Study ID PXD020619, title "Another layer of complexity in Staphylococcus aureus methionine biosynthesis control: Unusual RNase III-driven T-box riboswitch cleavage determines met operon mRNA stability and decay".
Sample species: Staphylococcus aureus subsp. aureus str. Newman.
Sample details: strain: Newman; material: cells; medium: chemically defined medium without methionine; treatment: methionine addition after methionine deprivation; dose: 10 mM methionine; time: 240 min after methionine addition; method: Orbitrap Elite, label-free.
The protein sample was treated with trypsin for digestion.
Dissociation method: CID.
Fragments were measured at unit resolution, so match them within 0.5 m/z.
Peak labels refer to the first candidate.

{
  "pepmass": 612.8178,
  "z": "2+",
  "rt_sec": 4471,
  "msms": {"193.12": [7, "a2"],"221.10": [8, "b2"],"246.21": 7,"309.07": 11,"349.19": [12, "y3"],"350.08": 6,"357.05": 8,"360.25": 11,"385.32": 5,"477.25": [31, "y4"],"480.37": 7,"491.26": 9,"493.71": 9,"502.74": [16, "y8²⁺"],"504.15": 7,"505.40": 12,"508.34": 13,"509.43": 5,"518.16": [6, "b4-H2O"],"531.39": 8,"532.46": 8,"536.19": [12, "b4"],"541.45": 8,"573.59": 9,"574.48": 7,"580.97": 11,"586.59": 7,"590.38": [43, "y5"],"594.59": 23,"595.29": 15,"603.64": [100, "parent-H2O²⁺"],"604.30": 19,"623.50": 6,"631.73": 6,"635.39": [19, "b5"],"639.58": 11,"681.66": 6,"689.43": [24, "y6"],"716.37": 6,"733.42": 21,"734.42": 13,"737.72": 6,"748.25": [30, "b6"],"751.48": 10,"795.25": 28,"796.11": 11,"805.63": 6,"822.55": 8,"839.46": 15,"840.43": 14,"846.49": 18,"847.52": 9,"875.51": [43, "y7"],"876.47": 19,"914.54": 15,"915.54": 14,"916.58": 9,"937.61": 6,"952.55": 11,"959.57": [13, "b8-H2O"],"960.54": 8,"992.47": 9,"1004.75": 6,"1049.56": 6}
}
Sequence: GYEWVIQTTK
Probability correct: 99%
PTMs: none; Monoisotopic mass: 1223.6186 Da; Precursor mass error: +2.0 ppm; Protein's organism: Staphylococcus aureus; Measured neutral mass: 1223.621 Da; Stretches of unproven order: G1-Y2, T8-K10